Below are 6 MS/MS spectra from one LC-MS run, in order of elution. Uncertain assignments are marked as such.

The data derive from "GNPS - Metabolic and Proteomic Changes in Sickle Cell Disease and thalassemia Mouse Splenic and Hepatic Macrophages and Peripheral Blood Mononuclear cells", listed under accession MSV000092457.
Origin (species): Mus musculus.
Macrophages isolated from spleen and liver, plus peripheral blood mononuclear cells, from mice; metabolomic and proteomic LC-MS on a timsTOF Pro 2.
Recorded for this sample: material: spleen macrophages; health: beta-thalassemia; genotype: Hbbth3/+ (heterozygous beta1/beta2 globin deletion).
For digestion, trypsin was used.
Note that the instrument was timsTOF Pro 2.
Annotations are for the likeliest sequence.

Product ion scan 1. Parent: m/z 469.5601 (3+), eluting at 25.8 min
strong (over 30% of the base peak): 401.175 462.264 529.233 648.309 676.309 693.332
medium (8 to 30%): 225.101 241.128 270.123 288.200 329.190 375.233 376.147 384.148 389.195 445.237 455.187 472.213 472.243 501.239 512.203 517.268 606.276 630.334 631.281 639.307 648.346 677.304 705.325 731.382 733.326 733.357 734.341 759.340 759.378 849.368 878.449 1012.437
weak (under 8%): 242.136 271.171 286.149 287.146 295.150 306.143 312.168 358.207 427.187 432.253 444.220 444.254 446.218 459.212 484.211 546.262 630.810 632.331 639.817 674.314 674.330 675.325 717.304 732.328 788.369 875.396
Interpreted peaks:
ion	m/z
y2	288.200
y3	375.233
y4	462.264
y5	648.346
y6	731.382
y7	878.449
b2	286.149
b3	401.175
b4	472.213
b5	529.233
b6	676.309
b7	759.340
y2-NH3	271.171
y3-NH3	358.207
y4-H2O	444.254
y4-NH3	445.237
y5-H2O	630.334
b3-NH3	384.148
b4-NH3	455.187
b5-NH3	512.203
a4	444.220
a5	501.239
a6	648.309
internal-T(-18.01)W	270.123
Peptide call: REDAGFT(-18.01)WSSLR (0.90)
Elemental formula: C62H91N19O19
Monoisotopic mass: 1405.6739 Da
Precursor error: -10.9 ppm
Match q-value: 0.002
Organism: Mus musculus
Observed mass: 1405.658 Da
Order not shown by the fragments: R1-E2, L11-R12

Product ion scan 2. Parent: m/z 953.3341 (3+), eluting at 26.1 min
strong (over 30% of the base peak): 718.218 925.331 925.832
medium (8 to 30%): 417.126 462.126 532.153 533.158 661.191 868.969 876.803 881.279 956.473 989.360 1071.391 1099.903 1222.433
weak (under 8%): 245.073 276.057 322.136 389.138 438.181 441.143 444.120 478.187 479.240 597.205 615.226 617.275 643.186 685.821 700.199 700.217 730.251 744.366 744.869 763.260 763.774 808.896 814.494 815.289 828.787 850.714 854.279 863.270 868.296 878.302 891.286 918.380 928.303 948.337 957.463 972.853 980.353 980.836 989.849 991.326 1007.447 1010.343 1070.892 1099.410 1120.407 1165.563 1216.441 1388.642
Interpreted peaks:
ion	m/z
y9	1120.407
y14 2+	876.803
y15 2+	925.331
y16 2+	989.360
y17 2+	1070.892
y18 2+	1099.410
b3	417.126
b4	532.153
b5	661.191
b6	718.218
b7	881.279
y14-NH3 2+	868.296
y16-H2O 2+	980.353
b5-H2O	643.186
b7-H2O	863.270
b8-H2O	991.326
internal-C(+57.02)DEG	462.126
internal-PPMC(+57.02)E	615.226
internal-PPMC(+57.02)ED	730.251
y15 2+ M+1	925.832
y18 2+ M+1	1099.903
Peptide call: C(+39.99)IC(+57.02)DEGYQPPMC(+57.02)EDC(+57.02)PSC(+57.02)GSHC(+57.02)R (0.40)
Observed mass: 2856.980 Da

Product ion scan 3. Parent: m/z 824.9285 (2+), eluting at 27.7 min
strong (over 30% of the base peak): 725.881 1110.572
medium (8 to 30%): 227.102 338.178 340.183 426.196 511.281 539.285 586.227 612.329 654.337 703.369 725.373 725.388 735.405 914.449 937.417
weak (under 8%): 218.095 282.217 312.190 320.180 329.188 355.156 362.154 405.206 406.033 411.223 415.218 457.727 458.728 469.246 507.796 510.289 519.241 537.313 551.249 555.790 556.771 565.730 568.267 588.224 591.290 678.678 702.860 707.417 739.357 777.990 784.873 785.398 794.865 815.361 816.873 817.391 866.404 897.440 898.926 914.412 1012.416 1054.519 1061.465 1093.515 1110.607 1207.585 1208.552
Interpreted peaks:
ion	m/z
y9	817.391
y10	914.449
y10 2+	457.727
y12	1110.572
y12 2+	555.790
y13 2+	612.329
y15 2+	725.373
b5	426.196
b6	539.285
b8	735.405
y10-NH3	897.440
internal-PEL	340.183
internal-APEL	411.223
Peptide call: GAAPELPVPTGGPMAGAR (0.70)
Observed mass: 1647.842 Da

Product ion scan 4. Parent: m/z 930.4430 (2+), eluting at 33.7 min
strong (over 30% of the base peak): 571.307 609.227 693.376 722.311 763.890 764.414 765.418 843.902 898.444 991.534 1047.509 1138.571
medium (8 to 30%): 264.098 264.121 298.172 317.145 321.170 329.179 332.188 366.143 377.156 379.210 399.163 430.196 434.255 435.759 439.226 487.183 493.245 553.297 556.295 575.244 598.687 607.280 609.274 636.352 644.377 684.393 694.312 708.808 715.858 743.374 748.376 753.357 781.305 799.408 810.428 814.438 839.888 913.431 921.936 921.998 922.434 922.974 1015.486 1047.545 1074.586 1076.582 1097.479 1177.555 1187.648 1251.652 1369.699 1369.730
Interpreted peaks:
ion	m/z
y4	434.255
y6	636.352
y7	693.376
y8	764.414
y10	991.534
y11	1138.571
y12	1251.652
b2	366.143
b4	609.227
b5	722.311
a5	694.312
precursor-CH4SO 2+	898.444
precursor-NH3 2+	921.936
internal-W(+31.99)QDL	575.244
precursor-NH3 2+ M+1	922.434
Peptide call: FW(+31.99)QDLM(+15.99)NIAGTTLSSK (0.85)
Elemental formula: C81H126N20O28S
Monoisotopic mass: 1858.8771 Da
Precursor error: -3.0 ppm
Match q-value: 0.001
Organism: Mus musculus
Observed mass: 1858.871 Da
Order not shown by the fragments: F1-W2, Q3-D4, N7-I8, L13-K16

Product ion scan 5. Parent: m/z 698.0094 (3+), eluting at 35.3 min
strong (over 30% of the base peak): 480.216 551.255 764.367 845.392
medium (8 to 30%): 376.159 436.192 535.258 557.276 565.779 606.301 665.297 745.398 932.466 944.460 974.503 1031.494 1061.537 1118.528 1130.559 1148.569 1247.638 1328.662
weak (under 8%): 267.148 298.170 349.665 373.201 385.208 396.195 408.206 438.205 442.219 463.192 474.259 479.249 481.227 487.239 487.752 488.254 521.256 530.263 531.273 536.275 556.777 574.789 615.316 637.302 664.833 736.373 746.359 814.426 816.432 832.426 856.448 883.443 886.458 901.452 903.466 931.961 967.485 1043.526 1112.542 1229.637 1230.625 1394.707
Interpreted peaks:
ion	m/z
y3	480.216
y4	551.255
y5 2+	349.665
y6	845.392
y7	944.460
y8	1031.494
y9	1118.528
y11	1328.662
y11 2+	664.833
y15 2+	883.443
y16 2+	931.961
y17 2+	967.485
b7	665.297
b8	764.367
b10	974.503
b10 2+	487.752
b11	1061.537
b11 2+	531.273
b12	1148.569
b12 2+	574.789
b13	1247.638
b14	1394.707
y2-NH3	376.159
y3-NH3	463.192
b8-H2O	746.359
b11-H2O	1043.526
b12-H2O	1130.559
b12-H2O 2+	565.779
b13-H2O	1229.637
b13-H2O 2+	615.316
a7	637.302
a8	736.373
internal-PLSS	385.208
internal-PNSH	436.192
internal-PNSHV	535.258
b10 2+ M+1	488.254
y16 2+ M+1	932.466
Peptide call: ASAPNSHVPLSSVFFASW(+31.99)R (0.85)
Elemental formula: C95H138N26O28
Monoisotopic mass: 2091.0174 Da
Precursor error: -5.3 ppm
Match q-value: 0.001
Organism: Mus musculus
Observed mass: 2091.006 Da
Order not shown by the fragments: A1-S2, N5-H7, P9-L10, S17-R19

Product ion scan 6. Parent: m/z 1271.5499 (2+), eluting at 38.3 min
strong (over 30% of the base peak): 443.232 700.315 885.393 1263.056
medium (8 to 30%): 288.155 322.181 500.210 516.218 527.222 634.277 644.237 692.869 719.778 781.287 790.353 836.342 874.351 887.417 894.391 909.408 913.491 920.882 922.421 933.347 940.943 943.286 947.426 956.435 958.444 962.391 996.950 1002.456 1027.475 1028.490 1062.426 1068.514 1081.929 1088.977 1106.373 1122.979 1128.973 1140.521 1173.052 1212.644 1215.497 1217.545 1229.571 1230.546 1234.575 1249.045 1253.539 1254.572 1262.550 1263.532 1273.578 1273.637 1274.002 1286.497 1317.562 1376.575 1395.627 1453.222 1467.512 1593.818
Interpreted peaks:
ion	m/z
y5	443.232
y7	700.315
y9	885.393
y10	956.435
y11	1027.475
y21 2+	1128.973
y17-NH3 2+	947.426
b5-H2O	527.222
b9-NH3	1062.426
precursor-H2O 2+	1262.550
precursor-NH3 2+	1263.056
Peptide call: WVDGSSWNFAYW(+15.99)AAGQPC(+57.02)PGGGR (0.35)
Observed mass: 2541.085 Da